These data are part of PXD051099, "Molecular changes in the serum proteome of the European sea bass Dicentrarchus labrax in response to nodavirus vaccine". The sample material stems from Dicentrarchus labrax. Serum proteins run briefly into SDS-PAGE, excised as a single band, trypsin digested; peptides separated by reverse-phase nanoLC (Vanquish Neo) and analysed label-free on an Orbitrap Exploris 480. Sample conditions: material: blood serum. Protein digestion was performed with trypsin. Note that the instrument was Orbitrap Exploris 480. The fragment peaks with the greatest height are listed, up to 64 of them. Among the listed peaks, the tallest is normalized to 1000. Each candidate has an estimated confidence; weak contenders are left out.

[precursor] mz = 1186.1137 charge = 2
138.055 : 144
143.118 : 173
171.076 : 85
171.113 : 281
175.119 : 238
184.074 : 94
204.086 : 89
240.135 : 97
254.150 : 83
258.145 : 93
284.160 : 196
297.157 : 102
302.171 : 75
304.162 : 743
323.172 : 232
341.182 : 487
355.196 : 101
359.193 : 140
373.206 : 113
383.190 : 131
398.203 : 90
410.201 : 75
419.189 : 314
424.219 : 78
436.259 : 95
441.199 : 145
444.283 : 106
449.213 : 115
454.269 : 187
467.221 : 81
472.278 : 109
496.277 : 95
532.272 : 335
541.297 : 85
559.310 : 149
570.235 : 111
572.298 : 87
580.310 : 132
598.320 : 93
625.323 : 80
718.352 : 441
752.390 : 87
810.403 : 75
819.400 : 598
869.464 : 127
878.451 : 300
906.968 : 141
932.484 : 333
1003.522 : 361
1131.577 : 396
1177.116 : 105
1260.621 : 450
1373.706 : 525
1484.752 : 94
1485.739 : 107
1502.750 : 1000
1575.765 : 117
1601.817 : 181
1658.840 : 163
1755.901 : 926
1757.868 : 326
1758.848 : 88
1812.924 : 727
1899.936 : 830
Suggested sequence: AVSTLSGPGVELEQALTWLDER
P(correct): 99%
Error: +2.6 ppm | Share of listed intensity explained: 81% | Cleavages seen: 20 of 21 | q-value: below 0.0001 | Protein's organism: Dicentrarchus labrax | Residues the ladder does not order: A1-V2
Labelled peaks: 143.118 is a2+, 171.113 is b2+, 175.119 is y1+, 240.135 is b3-H2O+, 254.150 is internal-PGV, 258.145 is b3+, 284.160 is internal-STL-H2O, 302.171 is internal-STL, 304.162 is y2+, 341.182 is b4-H2O+, 355.196 is internal-LSGP, 359.193 is b4+, 383.190 is internal-PGVE, 419.189 is y3+, 444.283 is a5+, 454.269 is b5-H2O+, 472.278 is b5+, 496.277 is internal-PGVEL, 532.272 is y4+, 541.297 is b6-H2O+, 559.310 is b6+, 598.320 is b7-H2O+, 625.323 is internal-PGVELE, 718.352 is y5+, 752.390 is b9-H2O+, 819.400 is y6+, 878.451 is y15++, 906.968 is y16++, 932.484 is y7+, 1003.522 is y8+, 1131.577 is y9+, 1177.116 is precursor-H2O++, 1260.621 is y10+, 1373.706 is y11+, 1502.750 is y12+, 1601.817 is y13+, 1658.840 is y14+, 1755.901 is y15+, 1812.924 is y16+, 1899.936 is y17+